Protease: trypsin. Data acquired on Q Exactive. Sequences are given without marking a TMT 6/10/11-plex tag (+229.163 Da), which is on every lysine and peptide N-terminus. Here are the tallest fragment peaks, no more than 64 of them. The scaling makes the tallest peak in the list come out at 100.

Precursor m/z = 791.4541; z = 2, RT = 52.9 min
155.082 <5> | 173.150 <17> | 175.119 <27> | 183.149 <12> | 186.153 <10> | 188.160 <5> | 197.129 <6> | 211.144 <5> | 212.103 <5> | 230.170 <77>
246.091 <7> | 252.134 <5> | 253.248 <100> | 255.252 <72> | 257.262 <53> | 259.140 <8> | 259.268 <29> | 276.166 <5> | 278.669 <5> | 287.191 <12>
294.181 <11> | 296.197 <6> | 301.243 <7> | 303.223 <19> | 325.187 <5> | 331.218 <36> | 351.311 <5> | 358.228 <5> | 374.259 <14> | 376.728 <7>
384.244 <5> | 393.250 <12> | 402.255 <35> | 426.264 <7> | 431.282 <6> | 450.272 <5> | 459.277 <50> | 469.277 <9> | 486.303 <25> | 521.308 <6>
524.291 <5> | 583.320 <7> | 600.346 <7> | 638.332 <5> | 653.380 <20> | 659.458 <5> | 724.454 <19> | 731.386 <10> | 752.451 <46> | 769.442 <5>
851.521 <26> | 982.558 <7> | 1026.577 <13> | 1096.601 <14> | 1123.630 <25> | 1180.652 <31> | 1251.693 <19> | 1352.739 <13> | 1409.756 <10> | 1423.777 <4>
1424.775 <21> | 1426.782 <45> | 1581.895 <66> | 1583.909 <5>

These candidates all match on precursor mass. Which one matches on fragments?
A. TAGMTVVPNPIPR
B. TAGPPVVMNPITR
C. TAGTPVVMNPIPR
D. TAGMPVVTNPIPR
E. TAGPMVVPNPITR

Choose B, TAGPPVVMNPITR. Match counts for b and y ions: 7 for A, 17 for B, 7 for C, 7 for D and 13 for E.

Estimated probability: 0.99
Assignments: 175.12 y1 | 230.17 whole tag | 252.13 internal GPP | 259.14 y2-17 | 276.17 y2 | 294.18 internal PPV | 296.20 internal PVV | 303.22 a1 | 325.19 internal NPI | 331.22 b1 | 374.26 a2 | 384.24 b2-18 | 393.25 internal PPVV | 402.26 b2 | 431.28 a3 | 459.28 b3 | 469.28 y4-17 | 486.30 y4 | 524.29 internal PPVVM | 583.32 y5-17 | 600.35 y5 | 638.33 internal PPVVMN | 653.38 b5 | 724.45 a6 | 731.39 y6 | 752.45 b6 | 851.52 b7 | 982.56 b8 | 1026.58 y9 | 1096.60 b9 | 1123.63 y10 | 1180.65 y11 | 1251.69 y12 | 1581.90 parent